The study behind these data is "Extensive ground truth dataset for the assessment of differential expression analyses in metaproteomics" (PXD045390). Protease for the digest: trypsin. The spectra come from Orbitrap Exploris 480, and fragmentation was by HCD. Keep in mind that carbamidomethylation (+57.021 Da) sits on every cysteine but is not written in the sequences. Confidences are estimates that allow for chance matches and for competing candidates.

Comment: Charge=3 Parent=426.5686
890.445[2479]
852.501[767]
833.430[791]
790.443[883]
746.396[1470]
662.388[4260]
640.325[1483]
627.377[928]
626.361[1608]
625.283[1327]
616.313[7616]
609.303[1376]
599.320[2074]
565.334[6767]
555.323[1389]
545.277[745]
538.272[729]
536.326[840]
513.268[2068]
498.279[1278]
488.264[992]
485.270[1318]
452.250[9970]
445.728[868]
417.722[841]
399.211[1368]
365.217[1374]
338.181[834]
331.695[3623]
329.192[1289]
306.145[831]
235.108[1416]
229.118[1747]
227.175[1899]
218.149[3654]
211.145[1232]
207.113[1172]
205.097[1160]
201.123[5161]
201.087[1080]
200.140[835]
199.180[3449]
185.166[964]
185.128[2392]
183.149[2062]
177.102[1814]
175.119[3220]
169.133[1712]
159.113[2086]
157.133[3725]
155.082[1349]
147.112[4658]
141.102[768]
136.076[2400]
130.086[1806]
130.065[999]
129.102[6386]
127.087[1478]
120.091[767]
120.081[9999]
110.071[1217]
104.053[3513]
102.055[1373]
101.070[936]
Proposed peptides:
- MKLDAGPLSFAK, firm, 98%
Elemental formula: C58H96N14O16S
Calculated monoisotopic mass: 1276.6849 Da
Error: -0.8 ppm
Explained intensity: 57%
Order taken from the database: M1-D4, A5-G6
Interpreted peaks:
immonium M: 104.05
immonium F: 120.08
int. GP-CO: 127.09
y1-H2O: 129.10
y1-NH3: 130.09
y1: 147.11
int. GP: 155.08
int. PL-CO: 183.15
y2-H2O: 200.14
y2-NH3: 201.12
int. SF-CO: 207.11
int. PL: 211.15
y2: 218.15
int. LD: 229.12
int. SF: 235.11
int. SFA: 306.15
y6(2+): 331.70
y3: 365.22
y4: 452.25
y5: 565.33
b6: 616.31
y6: 662.39
y8: 790.44